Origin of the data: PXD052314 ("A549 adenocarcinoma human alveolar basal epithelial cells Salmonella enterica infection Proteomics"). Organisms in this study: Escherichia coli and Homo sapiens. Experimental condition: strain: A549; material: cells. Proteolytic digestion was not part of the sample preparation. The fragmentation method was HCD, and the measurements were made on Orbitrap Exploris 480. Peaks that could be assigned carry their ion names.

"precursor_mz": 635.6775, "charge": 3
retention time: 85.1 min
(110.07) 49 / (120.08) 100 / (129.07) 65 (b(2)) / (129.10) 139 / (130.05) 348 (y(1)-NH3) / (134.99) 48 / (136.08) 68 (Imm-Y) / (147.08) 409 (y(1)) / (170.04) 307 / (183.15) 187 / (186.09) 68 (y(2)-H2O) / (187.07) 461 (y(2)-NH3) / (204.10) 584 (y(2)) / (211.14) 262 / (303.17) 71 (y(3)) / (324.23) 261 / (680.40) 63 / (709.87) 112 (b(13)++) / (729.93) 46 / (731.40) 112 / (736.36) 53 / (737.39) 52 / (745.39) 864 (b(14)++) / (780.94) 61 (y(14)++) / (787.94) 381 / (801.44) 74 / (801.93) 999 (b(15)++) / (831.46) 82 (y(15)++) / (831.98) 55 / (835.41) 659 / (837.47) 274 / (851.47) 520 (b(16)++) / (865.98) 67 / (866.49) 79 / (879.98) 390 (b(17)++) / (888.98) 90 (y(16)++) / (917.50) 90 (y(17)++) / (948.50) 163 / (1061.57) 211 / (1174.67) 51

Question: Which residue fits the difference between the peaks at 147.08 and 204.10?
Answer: Between the peaks lies a gap of 57.02, matching glycine (G), for which the residue mass is 57.02.

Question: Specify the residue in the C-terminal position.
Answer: Glutamine, written Q.

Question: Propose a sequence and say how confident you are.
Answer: AGDTSGDYRRLLLAIVGQ [99%]
Likely interfering peptide: PLLLPYWRDV (2+, m/z 636.36): b(2) 211.14, b(3) 324.23, y(6) 835.41, y(7) 948.50, y(8) 1061.57, y(9) 1174.67